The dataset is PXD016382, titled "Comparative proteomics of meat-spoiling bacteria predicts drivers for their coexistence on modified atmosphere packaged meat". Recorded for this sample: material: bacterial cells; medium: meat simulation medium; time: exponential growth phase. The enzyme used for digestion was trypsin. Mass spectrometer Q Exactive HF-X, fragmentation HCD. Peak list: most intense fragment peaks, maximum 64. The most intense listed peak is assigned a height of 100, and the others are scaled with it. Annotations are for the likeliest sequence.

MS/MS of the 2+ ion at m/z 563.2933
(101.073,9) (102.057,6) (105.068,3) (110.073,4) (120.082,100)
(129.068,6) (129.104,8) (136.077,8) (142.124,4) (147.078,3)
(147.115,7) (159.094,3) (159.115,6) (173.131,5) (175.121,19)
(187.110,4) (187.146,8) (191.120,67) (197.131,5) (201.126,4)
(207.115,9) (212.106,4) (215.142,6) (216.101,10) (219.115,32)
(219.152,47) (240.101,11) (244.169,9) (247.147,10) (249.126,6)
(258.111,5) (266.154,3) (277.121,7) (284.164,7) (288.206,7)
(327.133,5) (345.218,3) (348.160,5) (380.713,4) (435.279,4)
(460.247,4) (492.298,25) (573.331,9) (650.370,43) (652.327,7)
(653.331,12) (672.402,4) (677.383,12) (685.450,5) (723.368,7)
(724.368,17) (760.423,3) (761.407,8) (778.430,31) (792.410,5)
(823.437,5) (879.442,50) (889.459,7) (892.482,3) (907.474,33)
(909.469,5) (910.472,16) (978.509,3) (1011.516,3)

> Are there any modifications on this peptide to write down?
No, none.

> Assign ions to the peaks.
| m/z | ion |
|---|---|
| 175.12 | y1 +R |
| 288.21 | y2 +L |
| 435.28 | y3 +F |
| 492.30 | y4 +G |
| 650.37 | y6 +SA |
| 778.43 | y7 +Q |
| 907.47 | y8 +E |
| 219.12 | b2 +AF |
| 348.16 | b3 +E |
| 760.42 | y7-H2O |
| 761.41 | y7-NH3 |
| 380.71 | y7-H2O²⁺ |
| 889.46 | y8-H2O |
| 191.12 | a2 |
| 129.07 | internal AG |
| 216.10 | internal QS |
| 240.10 | internal EQ-H2O |
| 249.13 | internal FE-CO |
| 258.11 | internal EQ |
| 277.12 | internal FE |
| 101.07 | imm. Q |
| 102.06 | imm. E |
| 120.08 | imm. F |

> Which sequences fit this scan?
AFEQSAGFLR
Confidence in the match: near certain, 99%